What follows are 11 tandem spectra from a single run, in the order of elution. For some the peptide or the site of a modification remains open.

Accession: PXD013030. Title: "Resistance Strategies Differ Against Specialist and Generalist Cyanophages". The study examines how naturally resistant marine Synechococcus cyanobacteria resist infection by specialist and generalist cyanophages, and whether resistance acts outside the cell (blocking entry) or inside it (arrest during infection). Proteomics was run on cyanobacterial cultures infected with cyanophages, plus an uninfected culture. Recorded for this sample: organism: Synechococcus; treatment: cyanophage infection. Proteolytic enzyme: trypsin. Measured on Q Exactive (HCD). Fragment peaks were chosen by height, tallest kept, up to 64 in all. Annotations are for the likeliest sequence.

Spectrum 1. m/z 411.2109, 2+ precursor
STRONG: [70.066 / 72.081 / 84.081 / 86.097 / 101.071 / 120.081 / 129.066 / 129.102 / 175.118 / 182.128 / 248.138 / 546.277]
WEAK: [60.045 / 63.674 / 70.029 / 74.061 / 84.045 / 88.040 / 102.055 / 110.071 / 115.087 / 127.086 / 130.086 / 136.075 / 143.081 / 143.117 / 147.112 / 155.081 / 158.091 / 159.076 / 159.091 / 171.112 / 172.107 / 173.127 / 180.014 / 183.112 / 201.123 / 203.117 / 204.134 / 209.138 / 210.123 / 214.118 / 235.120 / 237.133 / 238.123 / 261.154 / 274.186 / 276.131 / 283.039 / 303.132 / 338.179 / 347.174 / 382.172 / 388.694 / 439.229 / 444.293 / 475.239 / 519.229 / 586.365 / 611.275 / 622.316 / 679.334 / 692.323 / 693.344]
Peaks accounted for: 147.112 is y(1) +K; 679.334 is y(6); 143.081 is b(2) +AA; 214.118 is b(3) +A; 129.102 is y(1)-H2O; 130.086 is y(1)-NH3; 115.087 is a(2); 84.081 is immonium K-NH3; 120.081 is immonium F
Likeliest peptide: AAAAGFE(cam)K (outside chance); (cam)-AAAAGFEK (outside chance)
The peaks do not settle the modification site.

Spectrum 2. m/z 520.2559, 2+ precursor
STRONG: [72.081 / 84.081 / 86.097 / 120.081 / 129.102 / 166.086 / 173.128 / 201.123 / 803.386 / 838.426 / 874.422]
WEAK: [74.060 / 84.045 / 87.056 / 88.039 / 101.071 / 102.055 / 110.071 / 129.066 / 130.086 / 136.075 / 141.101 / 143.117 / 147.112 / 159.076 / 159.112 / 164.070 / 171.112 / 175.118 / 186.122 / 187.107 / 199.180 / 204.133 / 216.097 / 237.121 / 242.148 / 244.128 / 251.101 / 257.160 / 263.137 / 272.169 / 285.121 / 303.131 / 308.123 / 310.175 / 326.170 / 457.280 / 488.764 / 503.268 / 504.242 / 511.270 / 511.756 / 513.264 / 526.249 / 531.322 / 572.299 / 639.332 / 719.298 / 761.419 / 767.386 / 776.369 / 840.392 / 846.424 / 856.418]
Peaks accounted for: 166.086 is y(1) +F; 237.121 is y(2) +A; 457.280 is b(5); 572.299 is b(6) +D; 803.386 is b(9) +SSG; 874.422 is b(10) +A; 856.418 is b(10)-H2O; 846.424 is a(10); 216.097 is internal SGA; 303.131 is internal SSGA; 72.081 is immonium V; 84.081 is immonium K-NH3; 88.039 is immonium D; 120.081 is immonium F
Likeliest peptide: KAVSADSSGAF (uncertain)

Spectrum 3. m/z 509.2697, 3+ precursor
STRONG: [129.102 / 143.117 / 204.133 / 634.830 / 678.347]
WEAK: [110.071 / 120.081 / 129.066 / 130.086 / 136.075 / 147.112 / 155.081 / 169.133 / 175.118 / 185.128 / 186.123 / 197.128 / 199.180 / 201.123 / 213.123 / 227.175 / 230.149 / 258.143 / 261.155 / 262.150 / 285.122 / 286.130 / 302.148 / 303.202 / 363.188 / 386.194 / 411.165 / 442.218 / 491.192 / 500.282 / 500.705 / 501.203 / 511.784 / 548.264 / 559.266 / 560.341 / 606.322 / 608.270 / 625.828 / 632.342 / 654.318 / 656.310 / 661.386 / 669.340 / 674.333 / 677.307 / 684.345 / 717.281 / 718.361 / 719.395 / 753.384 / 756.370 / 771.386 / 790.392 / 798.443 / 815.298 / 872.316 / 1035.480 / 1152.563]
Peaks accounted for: 147.112 is y(1) +K; 204.133 is y(2) +G; 303.202 is y(3) +V; 560.341 is y(6) +GTV; 661.386 is y(7) +T; 798.443 is y(8) +H; 606.322 is y(12)^2; 634.830 is y(13)^2 +G; 678.347 is y(14)^2 +S; 258.143 is b(2) +(cam)-LS; 129.102 is y(1)-H2O; 130.086 is y(1)-NH3; 186.123 is y(2)-H2O; 511.784 is y(10)-NH3^2; 625.828 is y(13)-H2O^2; 669.340 is y(14)-H2O^2; 143.117 is a(1); 230.149 is a(2); 201.123 is internal TV; 110.071 is immonium H
Likeliest peptide: (cam)-LSGGDQLHTGTVVGK (favoured)

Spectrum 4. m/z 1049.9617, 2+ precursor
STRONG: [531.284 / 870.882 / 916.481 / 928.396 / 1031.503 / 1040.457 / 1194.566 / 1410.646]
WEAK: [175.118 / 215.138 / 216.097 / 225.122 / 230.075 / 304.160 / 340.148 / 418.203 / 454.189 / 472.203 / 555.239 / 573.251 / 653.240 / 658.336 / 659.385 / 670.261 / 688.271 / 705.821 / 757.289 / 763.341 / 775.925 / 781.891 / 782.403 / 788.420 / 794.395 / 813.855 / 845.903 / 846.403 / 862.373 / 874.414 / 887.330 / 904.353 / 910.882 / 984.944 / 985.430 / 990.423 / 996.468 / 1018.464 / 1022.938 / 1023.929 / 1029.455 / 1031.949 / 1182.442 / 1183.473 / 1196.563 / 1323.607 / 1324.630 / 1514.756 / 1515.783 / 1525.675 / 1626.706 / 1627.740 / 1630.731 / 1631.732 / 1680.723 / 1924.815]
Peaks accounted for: 175.118 is y(1) +R; 304.160 is y(2) +E; 418.203 is y(3) +N; 531.284 is y(4) +L; 659.385 is y(5) +K; 788.420 is y(6) +E; 916.481 is y(7) +Q; 1031.503 is y(8) +D; 1194.566 is y(9) +Y; 1323.607 is y(10) +E; 1410.646 is y(11) +S; 705.821 is y(11)^2; 1525.675 is y(12) +D; 763.341 is y(12)^2; 1626.706 is y(13) +T; 813.855 is y(13)^2; 870.882 is y(14)^2 +N; 928.396 is y(15)^2 +D; 984.944 is y(16)^2 +L; 472.203 is b(4); 573.251 is b(5) +T; 688.271 is b(6) +D; 904.353 is b(8) +SE; 1182.442 is b(10) +YD; 1680.723 is b(14); 862.373 is y(14)-NH3^2; 225.122 is b(2)-H2O; 340.148 is b(3)-H2O; 454.189 is b(4)-H2O; 555.239 is b(5)-H2O; 670.261 is b(6)-H2O; 757.289 is b(7)-H2O; 887.330 is b(8)-NH3; 215.138 is a(2); 1040.457 is precursor-H2O^2; 216.097 is internal NT; 230.075 is internal DN
Likeliest peptide: ELDNTDSEYDQEKLNER as its M+1 isotope (secure)
Chemical formula: C85H132N24O38; Stretches of unproven order: none

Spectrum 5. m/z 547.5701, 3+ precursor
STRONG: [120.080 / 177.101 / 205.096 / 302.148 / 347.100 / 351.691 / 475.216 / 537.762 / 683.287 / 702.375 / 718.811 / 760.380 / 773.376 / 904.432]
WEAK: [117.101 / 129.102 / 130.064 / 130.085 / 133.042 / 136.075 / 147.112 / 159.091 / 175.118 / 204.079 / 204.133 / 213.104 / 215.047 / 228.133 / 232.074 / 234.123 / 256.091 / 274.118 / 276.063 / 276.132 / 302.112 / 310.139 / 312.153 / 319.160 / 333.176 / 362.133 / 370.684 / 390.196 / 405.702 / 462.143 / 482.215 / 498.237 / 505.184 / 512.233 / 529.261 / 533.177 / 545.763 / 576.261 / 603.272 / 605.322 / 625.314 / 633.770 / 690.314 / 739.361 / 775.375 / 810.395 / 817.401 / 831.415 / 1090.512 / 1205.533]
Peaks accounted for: 147.112 is y(1) +K; 333.176 is y(2) +E(cam); 390.196 is y(3) +G; 605.322 is y(5) +SK; 702.375 is y(6) +P; 351.691 is y(6)^2; 817.401 is y(7) +D; 904.432 is y(8) +S; 1090.512 is y(9) +W; 545.763 is y(9)^2; 1205.533 is y(10) +D; 603.272 is y(10)^2; 683.287 is y(11)^2 +C(cam); 718.811 is y(12)^2 +A; 205.096 is b(2) +GF; 276.132 is b(3) +A; 129.102 is y(1)-H2O; 130.085 is y(1)-NH3; 533.177 is b(5)-H2O; 177.101 is a(2); 204.079 is internal AC(cam)-CO; 232.074 is internal AC(cam); 274.118 is internal WS; 276.063 is internal C(cam)D; 302.112 is internal DW; 347.100 is internal AC(cam)D; 462.143 is internal C(cam)DW; 120.080 is immonium F; 133.042 is immonium C(cam); 159.091 is immonium W
Likeliest peptide: GFAC(cam)DWSDPSKGE(cam)K (uncertain); GFAC(cam)DWSDPSK(cam)GEK (outside chance)
The peaks do not settle the modification site.

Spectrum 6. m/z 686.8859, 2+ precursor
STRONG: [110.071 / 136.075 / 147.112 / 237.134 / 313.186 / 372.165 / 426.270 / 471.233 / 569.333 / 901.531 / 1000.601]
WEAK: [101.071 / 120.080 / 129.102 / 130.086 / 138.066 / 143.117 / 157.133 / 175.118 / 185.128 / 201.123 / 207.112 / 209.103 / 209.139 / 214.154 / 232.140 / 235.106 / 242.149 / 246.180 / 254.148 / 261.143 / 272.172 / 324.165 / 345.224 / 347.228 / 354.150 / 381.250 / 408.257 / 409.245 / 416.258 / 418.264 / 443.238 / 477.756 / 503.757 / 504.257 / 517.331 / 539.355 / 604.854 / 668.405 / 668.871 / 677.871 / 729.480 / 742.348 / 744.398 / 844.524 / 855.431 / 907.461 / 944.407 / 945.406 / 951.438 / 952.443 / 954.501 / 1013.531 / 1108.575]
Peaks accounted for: 147.112 is y(1) +K; 246.180 is y(2) +V; 347.228 is y(3) +T; 418.264 is y(4) +A; 517.331 is y(5) +V; 729.480 is y(7) +VI; 901.531 is y(9) +GD; 1000.601 is y(10) +V; 569.333 is y(11)^2 +H; 604.854 is y(12)^2 +A; 235.106 is b(2) +YA; 372.165 is b(3) +H; 471.233 is b(4) +V; 742.348 is b(7) +GDV; 855.431 is b(8) +I; 954.501 is b(9) +V; 477.756 is b(9)^2; 129.102 is y(1)-H2O; 130.086 is y(1)-NH3; 1108.575 is b(11)-H2O; 207.112 is a(2); 443.238 is a(4); 677.871 is precursor-NH3^2; 201.123 is internal TV; 209.103 is internal AH; 209.139 is internal HV-CO; 237.134 is internal HV; 110.071 is immonium H; 136.075 is immonium Y
Likeliest peptide: YAHVGDVIVATVK as its M+1 isotope (secure)
Chemical formula: C63H102N16O18; Stretches of unproven order: G5-D6

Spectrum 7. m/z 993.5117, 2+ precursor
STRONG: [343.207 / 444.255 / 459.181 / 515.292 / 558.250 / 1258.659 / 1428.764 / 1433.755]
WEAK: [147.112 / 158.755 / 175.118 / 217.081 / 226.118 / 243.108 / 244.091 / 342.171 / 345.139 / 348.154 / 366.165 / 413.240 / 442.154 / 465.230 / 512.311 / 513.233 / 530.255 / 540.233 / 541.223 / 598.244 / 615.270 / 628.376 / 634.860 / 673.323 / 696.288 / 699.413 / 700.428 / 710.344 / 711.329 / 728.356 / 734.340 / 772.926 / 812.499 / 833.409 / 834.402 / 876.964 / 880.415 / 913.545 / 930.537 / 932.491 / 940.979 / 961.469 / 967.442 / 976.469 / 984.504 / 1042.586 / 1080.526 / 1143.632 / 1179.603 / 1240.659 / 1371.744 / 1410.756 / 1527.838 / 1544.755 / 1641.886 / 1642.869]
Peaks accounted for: 175.118 is y(1) +R; 343.207 is y(3) +PA; 444.255 is y(4) +T; 515.292 is y(5) +A; 628.376 is y(6) +L; 699.413 is y(7) +A; 812.499 is y(8) +L; 913.545 is y(9) +T; 1042.586 is y(10) +E; 1143.632 is y(11) +T; 1258.659 is y(12) +D; 1371.744 is y(13) +L; 1428.764 is y(14) +G; 1527.838 is y(15) +V; 1641.886 is y(16) +N; 217.081 is b(2) +TN(deam); 345.139 is b(3) +Q; 459.181 is b(4) +N; 558.250 is b(5) +V; 615.270 is b(6) +G; 728.356 is b(7) +L; 1240.659 is y(12)-H2O; 1410.756 is y(14)-H2O; 876.964 is y(17)-NH3^2; 442.154 is b(4)-NH3; 541.223 is b(5)-NH3; 598.244 is b(6)-NH3; 710.344 is b(7)-H2O; 711.329 is b(7)-NH3; 530.255 is a(5); 984.504 is precursor-H2O^2; 243.108 is internal QN; 244.091 is internal N(deam)Q
Likeliest peptide: TN(deam)QNVGLDTETLALATPAR (probable)
Chemical formula: C83H140N24O32; Stretches of unproven order: T1-N2, P17-A18

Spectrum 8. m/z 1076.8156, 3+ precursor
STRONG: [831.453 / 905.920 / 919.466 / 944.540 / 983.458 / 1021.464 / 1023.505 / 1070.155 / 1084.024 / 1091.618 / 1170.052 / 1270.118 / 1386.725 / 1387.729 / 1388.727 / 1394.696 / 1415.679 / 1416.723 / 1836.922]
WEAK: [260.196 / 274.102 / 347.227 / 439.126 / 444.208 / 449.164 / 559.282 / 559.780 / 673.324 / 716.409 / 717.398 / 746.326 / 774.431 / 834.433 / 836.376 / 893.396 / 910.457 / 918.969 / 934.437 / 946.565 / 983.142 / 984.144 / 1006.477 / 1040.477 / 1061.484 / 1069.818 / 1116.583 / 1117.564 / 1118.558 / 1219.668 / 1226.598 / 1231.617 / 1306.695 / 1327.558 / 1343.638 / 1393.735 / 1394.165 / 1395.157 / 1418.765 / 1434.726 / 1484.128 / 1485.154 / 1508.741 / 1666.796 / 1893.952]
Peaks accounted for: 260.196 is y(2) +LK; 1116.583 is y(11); 1231.617 is y(12) +D; 905.920 is y(17)^2; 1084.024 is y(20)^2 +SLR; 1170.052 is y(22)^2 +GD; 1226.598 is y(23)^2 +L; 1270.118 is y(24)^2 +S; 1343.638 is y(25)^2 +F; 1394.165 is y(26)^2 +T; 1021.464 is y(28)^3 +DC(cam); 439.126 is b(3) +YDC(cam); 1069.818 is precursor-H2O^3; 1070.155 is precursor-H2O^3 isotope
Likeliest peptide: YDC(cam)TFSLGDSLRPGC(cam)QHDASDAAQLAELK as its M+3 isotope (probable)
Chemical formula: C135H209N39O49S2; Stretches of unproven order: D2-C3, G8-D9, S10-R12, P13-H17, A19-E27, L28-K29

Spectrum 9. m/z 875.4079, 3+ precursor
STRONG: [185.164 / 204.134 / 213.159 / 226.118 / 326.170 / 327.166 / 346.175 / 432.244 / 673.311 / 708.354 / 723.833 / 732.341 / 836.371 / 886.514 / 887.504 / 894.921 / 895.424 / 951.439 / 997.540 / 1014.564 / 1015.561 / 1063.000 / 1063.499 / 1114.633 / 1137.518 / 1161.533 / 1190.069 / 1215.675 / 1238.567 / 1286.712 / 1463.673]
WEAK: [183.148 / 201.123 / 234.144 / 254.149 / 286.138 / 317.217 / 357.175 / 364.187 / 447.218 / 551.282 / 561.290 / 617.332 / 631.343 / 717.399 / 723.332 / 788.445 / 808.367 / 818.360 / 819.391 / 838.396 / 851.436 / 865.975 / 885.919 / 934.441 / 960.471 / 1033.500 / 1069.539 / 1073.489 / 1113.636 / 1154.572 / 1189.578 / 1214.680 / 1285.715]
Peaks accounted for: 234.144 is y(2) +SK; 432.244 is y(4) +PT; 561.290 is y(5) +E; 708.354 is y(6) +F; 951.439 is y(8) +N(deam)Q; 1137.518 is y(9) +W; 1238.567 is y(10) +T; 1463.673 is y(12) +PQ; 732.341 is y(12)^2; 894.921 is y(15)^2 +PID; 213.159 is b(2) +IV; 836.371 is b(7); 1161.533 is b(10) +PID; 819.391 is y(7)-NH3; 723.332 is y(12)-H2O^2; 723.833 is y(12)-NH3^2; 885.919 is y(15)-H2O^2; 818.360 is b(7)-H2O; 185.164 is a(2); 808.367 is a(7); 226.118 is internal PQ; 286.138 is internal PTS; 326.170 is internal PID; 327.166 is internal PQT; 551.282 is internal PIDPQ; 895.424 is y(15)^2 isotope
Likeliest peptide: IVEESDYPIDPQTWN(deam)QFEPTSK (probable); IVEESDYPIDPQTWNQ(deam)FEPTSK (outside chance)
The peaks do not settle the modification site.
Chemical formula: C118H170N26O42; Stretches of unproven order: I1-V2, E3-Y7, P8-D10, P11-Q12, N15-Q16, P19-T20, S21-K22

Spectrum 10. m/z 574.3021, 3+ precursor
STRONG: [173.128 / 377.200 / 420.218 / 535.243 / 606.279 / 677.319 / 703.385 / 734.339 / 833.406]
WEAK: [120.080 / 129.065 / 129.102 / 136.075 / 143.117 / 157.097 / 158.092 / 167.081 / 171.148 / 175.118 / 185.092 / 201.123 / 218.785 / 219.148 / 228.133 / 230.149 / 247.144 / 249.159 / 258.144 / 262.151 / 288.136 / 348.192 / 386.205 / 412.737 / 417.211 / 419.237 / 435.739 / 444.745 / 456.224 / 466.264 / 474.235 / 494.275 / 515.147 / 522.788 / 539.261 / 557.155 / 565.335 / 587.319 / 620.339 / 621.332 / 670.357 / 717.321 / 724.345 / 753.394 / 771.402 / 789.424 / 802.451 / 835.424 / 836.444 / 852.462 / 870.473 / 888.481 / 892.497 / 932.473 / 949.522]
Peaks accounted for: 175.118 is y(1) +R; 262.151 is y(2) +S; 420.218 is y(4) +SA; 535.243 is y(5) +D; 606.279 is y(6) +A; 677.319 is y(7) +A; 734.339 is y(8) +G; 833.406 is y(9) +V; 417.211 is y(9)^2; 932.473 is y(10) +V; 288.136 is b(2) +MK(fo); 474.235 is b(4) +SV; 587.319 is b(5) +I; 888.481 is b(8) +TTV; 444.745 is b(8)^2; 494.275 is b(9)^2 +V; 522.788 is b(10)^2 +G; 158.092 is y(1)-NH3; 456.224 is b(4)-H2O; 670.357 is b(6)-H2O; 771.402 is b(7)-H2O; 386.205 is b(7)-H2O^2; 870.473 is b(8)-H2O; 435.739 is b(8)-H2O^2; 129.065 is internal GA; 129.102 is internal VG-CO; 157.097 is internal VG; 173.128 is internal TV-CO; 201.123 is internal TV; 228.133 is internal VGA
Likeliest peptide: MK(fo)SVITTVVGAADSASR (uncertain); (fo)-MKSVITTVVGAADSASR (outside chance); MKS(fo)VITTVVGAADSASR (outside chance)
The peaks do not settle the modification site.

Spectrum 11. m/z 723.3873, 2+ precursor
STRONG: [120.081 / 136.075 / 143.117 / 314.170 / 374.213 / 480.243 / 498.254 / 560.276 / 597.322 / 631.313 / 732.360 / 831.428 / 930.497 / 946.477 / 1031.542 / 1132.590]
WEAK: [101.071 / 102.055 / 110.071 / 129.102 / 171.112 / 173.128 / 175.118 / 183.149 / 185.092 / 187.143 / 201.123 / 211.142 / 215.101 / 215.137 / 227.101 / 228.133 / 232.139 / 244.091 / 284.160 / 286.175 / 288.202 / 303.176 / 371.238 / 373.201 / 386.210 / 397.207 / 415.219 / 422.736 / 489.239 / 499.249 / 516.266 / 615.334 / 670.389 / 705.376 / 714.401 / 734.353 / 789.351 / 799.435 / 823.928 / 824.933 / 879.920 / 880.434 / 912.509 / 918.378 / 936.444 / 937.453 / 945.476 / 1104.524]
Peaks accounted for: 175.118 is y(1) +R; 232.139 is y(2) +G; 303.176 is y(3) +A; 374.213 is y(4) +A; 489.239 is y(5) +D; 560.276 is y(6) +A; 631.313 is y(7) +A; 732.360 is y(8) +T; 831.428 is y(9) +V; 930.497 is y(10) +V; 1031.542 is y(11) +T; 1132.590 is y(12) +T; 215.101 is b(2) +(fo)-SV; 314.170 is b(3) +V; 415.219 is b(4) +T; 516.266 is b(5) +T; 615.334 is b(6) +V; 714.401 is b(7) +V; 397.207 is b(4)-H2O; 498.254 is b(5)-H2O; 597.322 is b(6)-H2O; 286.175 is a(3); 173.128 is internal VT-CO; 201.123 is internal VT
Likeliest peptide: (fo)-SVVTTVVTAADAAGR (uncertain); S(fo)VVTTVVTAADAAGR (outside chance)
The peaks do not settle the modification site.